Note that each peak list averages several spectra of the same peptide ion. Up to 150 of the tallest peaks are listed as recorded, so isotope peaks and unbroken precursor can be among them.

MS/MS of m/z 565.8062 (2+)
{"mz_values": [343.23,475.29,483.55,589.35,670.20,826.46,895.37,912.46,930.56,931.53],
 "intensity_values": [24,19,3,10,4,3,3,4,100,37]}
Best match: TVNDILDNVK
Assignment confidence: 60%
Competing matches: other [40%]
Fragment assignments:
y_3-NH3 343.23
y_4 475.29
y_8-H2O 912.46
y_8 930.56
y_8 M+1 931.53

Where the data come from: Biological source: Escherichia coli. Note that fragmentation was by HCD. Fragments were measured at unit resolution, so match them within 0.5 m/z.